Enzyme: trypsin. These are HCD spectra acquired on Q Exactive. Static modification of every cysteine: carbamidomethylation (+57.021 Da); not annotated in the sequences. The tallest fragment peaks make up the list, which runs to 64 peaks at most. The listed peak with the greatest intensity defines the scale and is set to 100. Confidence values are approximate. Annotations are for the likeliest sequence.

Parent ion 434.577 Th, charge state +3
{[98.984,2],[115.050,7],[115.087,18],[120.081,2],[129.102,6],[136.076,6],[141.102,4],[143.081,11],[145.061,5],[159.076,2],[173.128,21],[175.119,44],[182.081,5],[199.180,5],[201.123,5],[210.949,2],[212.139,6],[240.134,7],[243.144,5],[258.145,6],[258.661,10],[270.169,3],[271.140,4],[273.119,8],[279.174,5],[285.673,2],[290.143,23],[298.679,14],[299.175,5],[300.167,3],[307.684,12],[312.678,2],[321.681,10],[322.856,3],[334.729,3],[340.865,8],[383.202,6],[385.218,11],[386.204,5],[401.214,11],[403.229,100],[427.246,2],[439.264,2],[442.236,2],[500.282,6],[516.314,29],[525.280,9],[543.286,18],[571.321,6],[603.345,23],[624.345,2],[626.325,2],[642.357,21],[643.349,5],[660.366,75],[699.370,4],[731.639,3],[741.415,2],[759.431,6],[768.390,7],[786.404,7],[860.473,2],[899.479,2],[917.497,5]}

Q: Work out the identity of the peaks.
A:
m/z 175.119: y(1)
m/z 290.143: y(2)
m/z 403.229: y(3)
m/z 516.314: y(4)
m/z 258.661: y(4)^2+
m/z 603.345: y(5)
m/z 660.366: y(6)
m/z 759.431: y(7)
m/z 860.473: y(8)
m/z 917.497: y(9)
m/z 143.081: b(2)
m/z 385.218: b(3)
m/z 442.236: b(4)
m/z 543.286: b(5)
m/z 642.357: b(6)
m/z 321.681: b(6)^2+
m/z 699.370: b(7)
m/z 786.404: b(8)
m/z 899.479: b(9)
m/z 273.119: y(2)-NH3
m/z 386.204: y(3)-NH3
m/z 643.349: y(6)-NH3
m/z 741.415: y(7)-H2O
m/z 571.321: y(10)-H2O^2+
m/z 525.280: b(5)-H2O
m/z 624.345: b(6)-H2O
m/z 312.678: b(6)-H2O^2+
m/z 768.390: b(8)-H2O
m/z 115.087: a(2)
m/z 145.061: internal GS
m/z 159.076: internal GT
m/z 173.128: internal TV-CO
m/z 201.123: internal TV
m/z 240.134: internal GTV-H2O
m/z 258.145: internal GTV
m/z 300.167: internal K[GG]G
m/z 383.202: internal K[GG]GT-H2O
m/z 401.214: internal K[GG]GT
m/z 500.282: internal K[GG]GTV

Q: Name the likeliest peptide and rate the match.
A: AAK[GG]GTVGSILDR
Probability correct: 0.99